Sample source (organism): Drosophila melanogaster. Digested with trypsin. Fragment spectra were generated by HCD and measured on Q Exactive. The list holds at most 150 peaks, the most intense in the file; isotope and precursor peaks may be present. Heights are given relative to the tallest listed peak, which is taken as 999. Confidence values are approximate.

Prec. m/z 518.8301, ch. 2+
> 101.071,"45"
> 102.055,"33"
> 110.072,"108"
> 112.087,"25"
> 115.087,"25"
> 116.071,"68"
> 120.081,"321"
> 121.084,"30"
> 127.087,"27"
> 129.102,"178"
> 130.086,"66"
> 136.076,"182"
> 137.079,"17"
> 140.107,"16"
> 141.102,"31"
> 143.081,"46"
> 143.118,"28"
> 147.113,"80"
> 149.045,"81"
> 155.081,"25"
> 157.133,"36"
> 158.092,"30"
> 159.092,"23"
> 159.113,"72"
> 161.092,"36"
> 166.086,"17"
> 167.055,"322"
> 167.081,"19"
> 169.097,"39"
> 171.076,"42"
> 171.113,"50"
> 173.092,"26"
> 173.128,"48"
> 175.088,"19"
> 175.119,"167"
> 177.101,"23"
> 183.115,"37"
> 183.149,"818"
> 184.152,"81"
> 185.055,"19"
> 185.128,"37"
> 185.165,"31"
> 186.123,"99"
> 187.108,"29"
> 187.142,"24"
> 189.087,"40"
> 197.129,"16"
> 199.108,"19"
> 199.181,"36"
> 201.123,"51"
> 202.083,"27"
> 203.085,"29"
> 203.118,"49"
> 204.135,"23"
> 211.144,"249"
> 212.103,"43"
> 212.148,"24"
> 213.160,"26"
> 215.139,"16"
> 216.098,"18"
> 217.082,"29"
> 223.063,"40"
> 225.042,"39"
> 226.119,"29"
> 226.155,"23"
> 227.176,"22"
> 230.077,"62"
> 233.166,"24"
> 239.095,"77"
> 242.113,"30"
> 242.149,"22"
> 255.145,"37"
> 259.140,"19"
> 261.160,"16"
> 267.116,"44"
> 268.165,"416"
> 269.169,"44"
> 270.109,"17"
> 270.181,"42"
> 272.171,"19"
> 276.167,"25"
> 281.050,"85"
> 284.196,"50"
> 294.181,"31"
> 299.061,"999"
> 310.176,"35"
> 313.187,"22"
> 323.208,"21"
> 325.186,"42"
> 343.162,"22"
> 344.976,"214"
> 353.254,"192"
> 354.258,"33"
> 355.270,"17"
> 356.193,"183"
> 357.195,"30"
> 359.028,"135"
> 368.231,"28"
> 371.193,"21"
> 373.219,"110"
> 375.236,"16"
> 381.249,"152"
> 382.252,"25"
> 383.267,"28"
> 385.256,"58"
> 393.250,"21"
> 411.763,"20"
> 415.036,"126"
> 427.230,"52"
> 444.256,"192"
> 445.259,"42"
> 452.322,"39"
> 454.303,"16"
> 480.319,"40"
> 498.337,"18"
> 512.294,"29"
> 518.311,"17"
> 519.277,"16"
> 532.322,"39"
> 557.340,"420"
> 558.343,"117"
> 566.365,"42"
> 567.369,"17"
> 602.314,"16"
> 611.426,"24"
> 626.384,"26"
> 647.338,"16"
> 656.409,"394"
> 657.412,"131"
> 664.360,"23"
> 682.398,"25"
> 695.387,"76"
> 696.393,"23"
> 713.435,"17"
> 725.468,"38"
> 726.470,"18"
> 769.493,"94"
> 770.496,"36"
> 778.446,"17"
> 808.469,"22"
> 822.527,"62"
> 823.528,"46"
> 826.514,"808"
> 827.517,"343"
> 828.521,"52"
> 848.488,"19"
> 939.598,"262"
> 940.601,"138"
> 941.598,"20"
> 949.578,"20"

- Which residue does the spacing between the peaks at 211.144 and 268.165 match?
  The residue mass of glycine (G) is 57.021, which matches the gap of 57.021.

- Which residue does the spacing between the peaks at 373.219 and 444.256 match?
  For a gap of 71.037, the match is alanine (A), with residue mass 71.037.

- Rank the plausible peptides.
  PLGLVLAPTR
Reliability: 0.99

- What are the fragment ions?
  175.119 = y1, 276.167 = y2, 373.219 = y3, 444.256 = y4, 557.340 = y5, 656.409 = y6, 769.493 = y7, 826.514 = y8, 939.598 = y9, 211.144 = b2, 268.165 = b3, 381.249 = b4, 480.319 = b5, 158.092 = y1-NH3, 259.140 = y2-NH3, 356.193 = y3-NH3, 427.230 = y4-NH3, 183.149 = a2, 353.254 = a4, 452.322 = a5, 141.102 = int. AP-CO, 143.118 = int. LG-CO, 157.133 = int. LA-CO, 169.097 = int. AP, 171.113 = int. LG, 185.128 = int. LA, 185.165 = int. LV-CO, 199.108 = int. PT, 213.160 = int. LV, 270.181 = int. GLV, 284.196 = int. LGL, 383.267 = int. LGLV, 112.087 = immonium R-NH3, 184.152 = a2 13C, 212.148 = b2 13C, 269.169 = b3 13C, 354.258 = a4 13C, 357.195 = y3-NH3 13C, 382.252 = b4 13C, 445.259 = y4 13C, 558.343 = y5 13C, 657.412 = y6 13C, 770.496 = y7 13C, 827.517 = y8 13C, 828.521 = y8 13C2, 940.601 = y9 13C, 941.598 = y9 13C2

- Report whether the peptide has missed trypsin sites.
  Zero missed sites.

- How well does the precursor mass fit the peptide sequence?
  We calculate m/z 518.8293, so the error is +1.5 ppm.